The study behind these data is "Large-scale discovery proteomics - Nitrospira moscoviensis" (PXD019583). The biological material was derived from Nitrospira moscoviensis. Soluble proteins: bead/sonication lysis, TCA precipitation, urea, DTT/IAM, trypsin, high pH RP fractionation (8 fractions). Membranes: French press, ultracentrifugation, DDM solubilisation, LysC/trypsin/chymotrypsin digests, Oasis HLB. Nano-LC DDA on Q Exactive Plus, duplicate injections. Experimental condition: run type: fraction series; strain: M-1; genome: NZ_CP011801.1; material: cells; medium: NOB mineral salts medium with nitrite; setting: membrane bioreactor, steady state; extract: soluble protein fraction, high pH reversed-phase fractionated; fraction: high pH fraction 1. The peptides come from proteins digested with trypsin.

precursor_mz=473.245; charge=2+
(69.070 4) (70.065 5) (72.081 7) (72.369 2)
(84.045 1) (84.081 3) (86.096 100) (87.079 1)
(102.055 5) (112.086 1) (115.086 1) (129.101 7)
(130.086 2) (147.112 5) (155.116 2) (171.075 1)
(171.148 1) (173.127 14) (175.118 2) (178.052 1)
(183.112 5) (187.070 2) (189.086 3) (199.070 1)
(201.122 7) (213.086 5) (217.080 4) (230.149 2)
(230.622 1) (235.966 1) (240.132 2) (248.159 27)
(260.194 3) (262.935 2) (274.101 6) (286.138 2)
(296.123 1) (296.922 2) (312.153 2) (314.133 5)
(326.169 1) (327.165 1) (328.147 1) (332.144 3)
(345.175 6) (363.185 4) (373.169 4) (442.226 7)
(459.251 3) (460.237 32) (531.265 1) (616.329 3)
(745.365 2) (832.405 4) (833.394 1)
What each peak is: y1 +K (147.11) | y2 +T (248.16) | y3 +N[+0.9840] (363.19) | y4 +P (460.24) | y4 2+ (230.62) | y6 +GV (616.33) | y7 +E (745.37) | y8 +S (832.41) | b2 +IS (201.12) | y1-H2O (129.10) | y1-NH3 (130.09) | y2-H2O (230.15) | y3-H2O (345.18) | y4-H2O (442.23) | b2-H2O (183.11) | b3-H2O (312.15) | a2 (173.13) | internal EG (187.07) | internal SE-CO (189.09) | internal SE-H2O (199.07) | internal PN[+0.9840] (213.09) | internal SE (217.08) | internal SEG (274.10) | internal EGV (286.14) | internal PN[+0.9840]T-H2O (296.12) | internal PN[+0.9840]T (314.13) | internal SEGV (373.17) | imm(P) (70.07) | imm(V) (72.08) | imm(E-H2O) (84.05) | imm(K-NH3) (84.08) | imm(L/I) (86.10) | imm(E) (102.06)
Top hit: ISEGVPN[+0.9840]TK
Confidence: 0.99
PTMs: deamidation on N7 | Formula: C40H68N10O16 | Theoretical neutral mass: 944.4815 Da | Explained intensity: 88% | Cleavages seen: 7 of 8 | Source protein: Putative Cytochrome c (NITMOv2_0731, A0A0K2G980) | Location: 113-121 | Species: Nitrospira moscoviensis | Measured neutral mass: 944.475 Da